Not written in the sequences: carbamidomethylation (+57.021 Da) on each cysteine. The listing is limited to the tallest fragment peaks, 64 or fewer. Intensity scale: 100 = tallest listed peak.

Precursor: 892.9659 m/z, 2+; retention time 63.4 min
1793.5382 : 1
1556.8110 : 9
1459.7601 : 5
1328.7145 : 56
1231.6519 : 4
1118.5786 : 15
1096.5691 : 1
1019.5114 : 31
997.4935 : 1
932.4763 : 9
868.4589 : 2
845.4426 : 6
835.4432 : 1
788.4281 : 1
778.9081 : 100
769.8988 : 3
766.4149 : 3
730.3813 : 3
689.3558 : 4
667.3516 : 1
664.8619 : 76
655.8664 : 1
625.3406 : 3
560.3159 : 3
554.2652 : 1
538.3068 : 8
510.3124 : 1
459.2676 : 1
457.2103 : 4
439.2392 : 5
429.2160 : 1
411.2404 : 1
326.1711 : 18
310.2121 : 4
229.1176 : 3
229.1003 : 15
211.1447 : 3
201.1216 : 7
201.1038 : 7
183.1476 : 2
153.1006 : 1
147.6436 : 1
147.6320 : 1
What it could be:
1. DIPMPLVSSGVETGNLR [very high]
PTMs: none
Chemical formula: C76H129N21O26S
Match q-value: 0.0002
Protein's organism: Schizosaccharomyces pombe
Peaks accounted for:
mz,ion
778.9081,y15^2
664.8619,y13^2
1328.7145,y13
1019.5114,y10
326.1711,b3
229.1003,PM internal
1118.5786,y11
1556.8110,y15
932.4763,y9
538.3068,PMPLV internal
201.1216,a2
201.1038,PM-28 internal
845.4426,y8
439.2392,IPMP internal
1459.7601,y14
689.3558,y6
310.2121,PLV internal
457.2103,b4
1231.6519,y12
766.4149,b7
730.3813,y14^2
229.1176,b2
769.8988,y15-18^2
211.1447,IP internal
560.3159,y5
625.3406,PMPLVS internal
183.1476,IP-28 internal
997.4935,b10
459.2676,y4
788.4281,y7
835.4432,y16^2
554.2652,b5
667.3516,b6
429.2160,a4
1096.5691,b11

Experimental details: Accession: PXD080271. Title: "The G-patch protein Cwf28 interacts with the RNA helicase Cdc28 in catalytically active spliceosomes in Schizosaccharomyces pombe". Organism(s): Schizosaccharomyces pombe. The study asks which proteins associate with the essential fission yeast G-patch protein Cwf28, to place it within the spliceosome. Native Cwf28-containing complexes were isolated by tandem affinity purification from a TAP-tagged strain and identified by LC-MS/MS. Two biological replicates were each measured in technical duplicate, with no control pulldown. Recorded for this sample: strain: h- cwf28-TAP::KanMX4; genotype: Cwf28 C-terminally TAP-tagged; material: tandem affinity purification eluate from cells; treatment: bait: Cwf28-TAP; medium: YE + 5S, 32 °C; extract: tandem affinity purification, tryptic digest. Enzyme: trypsin. Recorded with HCD fragmentation (instrument: LTQ Orbitrap Elite).